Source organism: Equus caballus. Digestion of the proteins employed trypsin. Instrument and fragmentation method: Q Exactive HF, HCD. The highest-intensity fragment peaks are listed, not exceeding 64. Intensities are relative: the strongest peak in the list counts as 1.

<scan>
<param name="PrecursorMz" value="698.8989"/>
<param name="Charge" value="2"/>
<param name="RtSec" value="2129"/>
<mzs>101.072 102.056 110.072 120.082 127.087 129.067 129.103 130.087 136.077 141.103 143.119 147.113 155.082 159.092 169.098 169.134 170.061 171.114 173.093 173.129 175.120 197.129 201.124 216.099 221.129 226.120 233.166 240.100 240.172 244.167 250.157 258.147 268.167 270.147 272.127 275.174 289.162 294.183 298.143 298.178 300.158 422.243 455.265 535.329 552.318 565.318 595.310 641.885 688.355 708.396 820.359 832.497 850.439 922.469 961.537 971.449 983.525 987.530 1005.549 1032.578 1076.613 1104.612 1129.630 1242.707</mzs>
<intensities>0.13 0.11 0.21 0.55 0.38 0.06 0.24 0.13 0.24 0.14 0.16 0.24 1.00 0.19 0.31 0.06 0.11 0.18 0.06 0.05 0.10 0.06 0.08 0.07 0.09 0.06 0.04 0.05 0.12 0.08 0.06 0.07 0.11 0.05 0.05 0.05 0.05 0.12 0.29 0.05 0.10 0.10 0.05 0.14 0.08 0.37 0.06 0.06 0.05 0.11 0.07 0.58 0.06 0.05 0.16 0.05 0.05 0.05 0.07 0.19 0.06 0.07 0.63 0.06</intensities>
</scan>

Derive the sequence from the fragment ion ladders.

Precursor at m/z 698.8989 and 2+, hence neutral mass 1395.783 Da.

From a start of water plus a proton (19.018), the y ions read from the C-terminal end:
y1 147.113: +128.095 = K
y2 275.174: +128.061 = Q
y3 422.243: +147.069 = F
y4 535.329: +113.086 = L/I
y 832.497: +297.168 = a gap of unknown composition
y 961.537: +129.040 = E
y 1032.578: +71.041 = A
y 1129.630: +97.052 = P
y 1242.707: +113.077 = L/I
From the last y ion to the intact peptide (MH+): 154.08 = perhaps G + P (order unknown)

b ions read from the N-terminal end; the starting point is a proton (1.007):
b2 155.082: +154.075 = perhaps G + P (order unknown)
b3 268.167: +113.085 = L/I

That gives (154.075 Da)LPAE(297.168 Da)LFQK; these steps do not settle the rest. Mass does not tell L from I, so L stands for either.

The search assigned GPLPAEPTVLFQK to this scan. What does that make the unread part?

Gap 154.075 -> GP (154.074)
Gap 297.168 -> PTV (297.169)
Total: 1395.776 Da calculated, 1395.783 Da from the precursor.

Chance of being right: 0.99
Peak assignments: imm(Q) at 101.072, imm(E) at 102.056, imm(F) at 120.082, a2 at 127.087, y1-18 at 129.103, y1-17 at 130.087, int. PA-28 at 141.103, y1 at 147.113, b2 at 155.082, int. PA at 169.098, int. TV-28 at 173.129, int. TV at 201.124, a3 at 240.172, b3-18 at 250.157, y2-17 at 258.147, b3 at 268.167, y2 at 275.174, int. PAE at 298.143, int. PTV at 298.178, y3 at 422.243, y4 at 535.329, y10(2+) at 565.318, int. PAEPTV at 595.310, y7 at 832.497, y8 at 961.537, y9 at 1032.578, b11-18 at 1104.612, y10 at 1129.630, y11 at 1242.707